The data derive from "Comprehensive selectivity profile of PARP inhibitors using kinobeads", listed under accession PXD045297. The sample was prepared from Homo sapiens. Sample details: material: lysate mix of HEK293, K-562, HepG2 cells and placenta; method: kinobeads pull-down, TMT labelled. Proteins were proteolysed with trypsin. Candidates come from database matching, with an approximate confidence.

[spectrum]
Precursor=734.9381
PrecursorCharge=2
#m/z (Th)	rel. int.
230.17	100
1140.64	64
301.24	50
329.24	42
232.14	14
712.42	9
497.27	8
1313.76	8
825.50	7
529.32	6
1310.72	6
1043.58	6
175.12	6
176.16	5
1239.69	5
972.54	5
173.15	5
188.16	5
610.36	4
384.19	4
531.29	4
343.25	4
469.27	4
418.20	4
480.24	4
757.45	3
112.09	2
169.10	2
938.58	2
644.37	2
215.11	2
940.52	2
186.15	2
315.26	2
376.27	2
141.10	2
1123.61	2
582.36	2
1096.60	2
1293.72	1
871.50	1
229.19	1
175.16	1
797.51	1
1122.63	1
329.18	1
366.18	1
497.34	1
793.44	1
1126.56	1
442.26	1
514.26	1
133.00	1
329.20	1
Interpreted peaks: y1 (175.12), y2 (232.14), y4 (418.20), y5 (531.29), y6 (644.37), y7 (757.45), y8 (871.50), y9 (972.54), y10 (1043.58), y11 (1140.64), b1 (329.24), b3 (497.34), b5 (712.42), b6 (825.50), b7 (938.58), y2-NH3 (215.11), y5-NH3 (514.26), y11-H2O (1122.63), y11-NH3 (1123.61), a1 (301.24), PA-CO internal (141.10), PA internal (169.10), TNL internal (329.18), PATN internal (384.19), PATNL internal (497.27), PATNLI internal (610.36), Imm-R-NH3 (112.09), tag ion (230.17)
Match: [TMT6plex]-VPATNLILGEGR (0.99)
PTMs: a TMT 6/10/11-plex tag on the N-terminus
Elemental formula: C62[13C]4H114N17[15N]O19
Monoisotopic mass: 1467.8612 Da
Share of listed intensity explained: 82%
Backbone bonds with an ion: 10 of 11
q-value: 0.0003
Species: Homo sapiens
Measured neutral mass: 1467.862 Da